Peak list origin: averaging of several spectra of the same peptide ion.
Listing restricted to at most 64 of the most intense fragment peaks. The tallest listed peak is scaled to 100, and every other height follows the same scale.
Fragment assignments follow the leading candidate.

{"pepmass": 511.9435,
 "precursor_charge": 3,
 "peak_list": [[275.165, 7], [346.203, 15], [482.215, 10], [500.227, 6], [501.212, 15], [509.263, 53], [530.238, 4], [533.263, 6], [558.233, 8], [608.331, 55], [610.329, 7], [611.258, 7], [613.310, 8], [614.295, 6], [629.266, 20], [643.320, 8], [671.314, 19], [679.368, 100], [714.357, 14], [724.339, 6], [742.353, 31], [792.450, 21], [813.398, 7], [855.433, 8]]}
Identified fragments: y3 +GAK 275.165; y4 +A 346.203; y5 +Y 509.263; y6 +V 608.331; y7 +A 679.368; y8 +I 792.450; b4 501.212; b5 +L 614.295; b6 +G 671.314; b7 +A 742.353; b8 +I 855.433; b7-H2O 724.339; a6 643.320; a7 714.357
Assignment: IEEELGAIAVYAGAK
Conf.: confident
PTMs: none; Calculated mass: 1532.8086 Da; Share of listed intensity explained: 81%; Protein: Enolase 2 (ENO2, P42895); Protein positions: 424-438; Taxon: Zea mays

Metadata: Species: Zea mays. Frag. method: CID.